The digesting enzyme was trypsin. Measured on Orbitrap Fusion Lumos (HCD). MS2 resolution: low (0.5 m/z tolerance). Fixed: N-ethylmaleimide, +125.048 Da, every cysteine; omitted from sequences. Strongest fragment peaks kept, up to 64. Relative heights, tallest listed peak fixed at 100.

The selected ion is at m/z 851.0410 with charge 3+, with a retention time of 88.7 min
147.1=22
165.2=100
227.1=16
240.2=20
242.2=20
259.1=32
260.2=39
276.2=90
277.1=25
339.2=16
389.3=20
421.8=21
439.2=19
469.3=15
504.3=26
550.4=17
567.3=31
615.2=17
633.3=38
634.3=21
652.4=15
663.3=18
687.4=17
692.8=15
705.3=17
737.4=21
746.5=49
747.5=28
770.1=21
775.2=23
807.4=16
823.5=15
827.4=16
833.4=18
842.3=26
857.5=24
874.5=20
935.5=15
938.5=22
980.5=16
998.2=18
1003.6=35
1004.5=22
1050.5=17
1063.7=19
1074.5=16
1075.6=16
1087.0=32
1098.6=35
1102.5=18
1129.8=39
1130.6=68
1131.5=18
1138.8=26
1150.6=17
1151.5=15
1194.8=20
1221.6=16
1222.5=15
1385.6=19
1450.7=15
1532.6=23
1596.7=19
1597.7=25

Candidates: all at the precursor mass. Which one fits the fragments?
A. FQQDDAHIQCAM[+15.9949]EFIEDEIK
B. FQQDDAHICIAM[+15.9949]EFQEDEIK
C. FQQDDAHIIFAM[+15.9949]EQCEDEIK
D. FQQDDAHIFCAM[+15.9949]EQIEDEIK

D - FQQDDAHIFCAM[+15.9949]EQIEDEIK.

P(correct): 99%
Annotated peaks: 276.2 -> b2, 746.5 -> y6, 260.2 -> y2, 633.3 -> y5, 1003.6 -> y8, 259.1 -> b2-NH3, 747.5 -> y6+i, 842.3 -> b7, 504.3 -> y4, 1138.8 -> y18(2+), 857.5 -> y7-NH3, 775.2 -> b12(2+), 147.1 -> y1, 1004.5 -> y8+i, 938.5 -> b8-NH3, 421.8 -> b7(2+), 389.3 -> y3, 874.5 -> y7, 242.2 -> y2-H2O, 1596.7 -> y12, 1102.5 -> b9, 705.3 -> b6, 615.2 -> y5-H2O, 1150.6 -> y9, 1221.6 -> y10, 1074.5 -> y17(2+) or a9, 1151.5 -> y9+i, 1222.5 -> y10+i